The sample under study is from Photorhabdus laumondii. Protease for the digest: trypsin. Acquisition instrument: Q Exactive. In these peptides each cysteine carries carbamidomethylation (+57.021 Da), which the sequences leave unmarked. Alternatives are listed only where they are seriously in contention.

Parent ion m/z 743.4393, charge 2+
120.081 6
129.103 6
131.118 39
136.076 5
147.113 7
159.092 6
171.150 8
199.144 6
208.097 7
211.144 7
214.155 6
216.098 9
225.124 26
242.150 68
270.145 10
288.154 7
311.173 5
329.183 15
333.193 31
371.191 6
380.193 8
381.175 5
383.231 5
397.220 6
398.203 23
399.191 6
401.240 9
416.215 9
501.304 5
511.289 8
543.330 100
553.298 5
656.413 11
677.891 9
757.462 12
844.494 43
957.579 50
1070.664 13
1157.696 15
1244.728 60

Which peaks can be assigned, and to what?
147.113,y1
333.193,y2
543.330,y4
656.413,y5
757.462,y6
844.494,y7
957.579,y8
1070.664,y9
1157.696,y10
1244.728,y11
242.150,b2
329.183,b3
416.215,b4
129.103,y1-H2O
677.891,y12-H2O^2
225.124,b2-NH3
311.173,b3-H2O
398.203,b4-H2O
399.191,b4-NH3
511.289,b5-H2O
214.155,a2
211.144,internal-LP
216.098,internal-QS
270.145,internal-SSI-H2O
288.154,internal-SSI
397.220,internal-PIW
401.240,internal-SSIL
159.092,imm W

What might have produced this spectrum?
IQSSILSTLPIWK
Reliability: secure